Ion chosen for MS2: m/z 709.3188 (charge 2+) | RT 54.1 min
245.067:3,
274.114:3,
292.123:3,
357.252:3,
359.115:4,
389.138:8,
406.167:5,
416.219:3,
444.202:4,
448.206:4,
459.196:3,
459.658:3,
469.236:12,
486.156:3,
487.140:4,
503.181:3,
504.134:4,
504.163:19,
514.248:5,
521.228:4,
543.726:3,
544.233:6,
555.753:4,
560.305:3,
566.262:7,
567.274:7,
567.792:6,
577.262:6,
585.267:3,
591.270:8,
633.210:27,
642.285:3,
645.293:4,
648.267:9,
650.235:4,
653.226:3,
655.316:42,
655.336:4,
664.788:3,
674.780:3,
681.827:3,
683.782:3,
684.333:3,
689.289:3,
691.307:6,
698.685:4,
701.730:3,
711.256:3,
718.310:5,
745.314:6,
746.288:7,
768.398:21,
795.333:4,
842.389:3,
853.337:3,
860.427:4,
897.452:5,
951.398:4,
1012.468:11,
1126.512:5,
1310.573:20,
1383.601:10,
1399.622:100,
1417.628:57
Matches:
* QYNDEIWHLEA: secure, 99%
Elemental formula: C64H88N16O21 | Calculated monoisotopic mass: 1416.6310 Da | Precursor mass error: -5.6 ppm | Explained intensity: 52% | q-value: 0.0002
Peak labels:
p: 1417.628
y5: 655.316
b5-NH3: 633.210
y6: 768.398
b10-H2O: 1310.573
b4-NH3: 504.163
y4: 469.236
y8: 1012.468
b3-NH3: 389.138
b9-H2O++: 591.270
b6-NH3: 746.288
b6-H2O: 745.314
DEIW internal: 544.233
y7: 897.452
b3: 406.167
y9: 1126.512
NDE internal: 359.115
y10++: 645.293
b5: 650.235
b10++: 664.788
b2: 292.123
b2-H2O: 274.114
b4-H2O: 503.181
b8++: 543.726

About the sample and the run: Protein digestion was performed with trypsin.